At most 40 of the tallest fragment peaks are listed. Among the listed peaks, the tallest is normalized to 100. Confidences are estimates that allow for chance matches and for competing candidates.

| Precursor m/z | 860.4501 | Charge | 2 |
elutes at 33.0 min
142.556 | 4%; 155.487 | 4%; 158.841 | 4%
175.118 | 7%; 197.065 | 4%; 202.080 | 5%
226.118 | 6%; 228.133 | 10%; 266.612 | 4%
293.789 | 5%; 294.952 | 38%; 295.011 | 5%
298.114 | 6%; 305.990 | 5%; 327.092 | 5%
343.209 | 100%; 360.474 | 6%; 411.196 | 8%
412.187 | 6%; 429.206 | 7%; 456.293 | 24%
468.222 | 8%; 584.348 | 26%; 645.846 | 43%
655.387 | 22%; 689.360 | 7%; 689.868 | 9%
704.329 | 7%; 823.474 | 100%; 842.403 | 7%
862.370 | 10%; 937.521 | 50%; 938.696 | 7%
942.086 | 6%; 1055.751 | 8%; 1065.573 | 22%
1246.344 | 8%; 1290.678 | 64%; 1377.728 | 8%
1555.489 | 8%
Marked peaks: [(175.12, "y1"), (202.08, "int(NS)"), (226.12, "int(PQ)"), (228.13, "b2"), (343.21, "y3"), (411.20, "b4-18"), (412.19, "b4-17"), (429.21, "b4"), (456.29, "y4"), (584.35, "y5"), (645.85, "y12^2"), (655.39, "y6"), (689.36, "y13^2"), (823.47, "y8"), (937.52, "y9"), (1065.57, "y10"), (1290.68, "y12"), (1377.73, "y13")]
Peptide matches:
1. LNNSPQQNPAAQIPAR selected as M+1 | 0.90
Formula: C72H119N25O24
Explained intensity: 76%
Cleavages seen: 11 of 15
Taxon: Homo sapiens
Order not fixed by the main ion series: L1-N2, P5-Q6, P9-A10, P14-A15

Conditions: Taxonomy: Homo sapiens. Peptides were fragmented with HCD.